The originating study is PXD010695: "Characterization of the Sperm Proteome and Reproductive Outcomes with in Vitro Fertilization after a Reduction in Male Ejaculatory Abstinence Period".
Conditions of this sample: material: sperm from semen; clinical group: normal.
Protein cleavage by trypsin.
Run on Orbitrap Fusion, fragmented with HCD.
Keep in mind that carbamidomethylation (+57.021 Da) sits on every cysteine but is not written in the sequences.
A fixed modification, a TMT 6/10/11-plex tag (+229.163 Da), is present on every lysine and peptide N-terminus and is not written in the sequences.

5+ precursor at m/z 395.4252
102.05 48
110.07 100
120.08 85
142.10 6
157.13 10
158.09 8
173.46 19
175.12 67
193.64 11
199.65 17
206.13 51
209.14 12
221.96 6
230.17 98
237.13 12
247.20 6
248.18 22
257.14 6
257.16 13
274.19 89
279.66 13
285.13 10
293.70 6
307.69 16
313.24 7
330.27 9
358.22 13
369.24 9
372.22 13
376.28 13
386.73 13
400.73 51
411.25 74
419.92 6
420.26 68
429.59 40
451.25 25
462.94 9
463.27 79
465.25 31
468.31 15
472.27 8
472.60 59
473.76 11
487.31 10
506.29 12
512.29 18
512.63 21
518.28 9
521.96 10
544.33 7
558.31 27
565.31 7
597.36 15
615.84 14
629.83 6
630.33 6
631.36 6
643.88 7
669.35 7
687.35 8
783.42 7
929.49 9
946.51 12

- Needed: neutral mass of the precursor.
  Take the m/z, subtract 1.00728, multiply what remains by 5, and you get 1972.090 Da.

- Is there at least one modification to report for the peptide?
  No modifications to list.

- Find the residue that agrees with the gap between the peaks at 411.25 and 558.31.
  Peak-to-peak difference 147.06; matches phenylalanine (F), residue mass 147.07.

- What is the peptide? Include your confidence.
  RVEEGEKEFHVR
Certainty: 0.99
Runners-up: nothing close

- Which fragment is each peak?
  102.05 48 imm(E)
110.07 100 imm(H)
120.08 85 imm(F)
142.10 6 none
157.13 10 none
158.09 8 y1-NH3+
173.46 19 none
175.12 67 y1+
193.64 11 b1++
199.65 17 none
206.13 51 y3++
209.14 12 int HV-CO
221.96 6 none
230.17 98 intact tag
237.13 12 int HV
247.20 6 none
248.18 22 none
257.14 6 int FH-CO
257.16 13 y2-NH3+
274.19 89 y2+
279.66 13 y4++
285.13 10 int FH
293.70 6 none
307.69 16 b3++
313.24 7 none
330.27 9 none
358.22 13 none
369.24 9 none
372.22 13 b4++
376.28 13 none
386.73 13 none
400.73 51 b5++
411.25 74 y3+
419.92 6 none
420.26 68 none
429.59 40 b7+++
451.25 25 none
462.94 9 none
463.27 79 none
465.25 31 b6++
468.31 15 b2-NH3+
472.27 8 none
472.60 59 b8+++
473.76 11 none
487.31 10 int EK
506.29 12 none
512.29 18 none
512.63 21 none
518.28 9 none
521.96 10 none
544.33 7 int GEK
558.31 27 y4+
565.31 7 none
597.36 15 b3-NH3+
615.84 14 y8++
629.83 6 none
630.33 6 none
631.36 6 none
643.88 7 b7++
669.35 7 y5-H2O+
687.35 8 y5+
783.42 7 b5-NH3+
929.49 9 b6+
946.51 12 none

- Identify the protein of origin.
  Platelet-activating factor acetylhydrolase 2, cytoplasmic (PAFAH2, Q99487), residues 170 to 181.

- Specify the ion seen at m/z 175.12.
  Identity of m/z 175.12: y1+ - the last residue (R), charge 1+.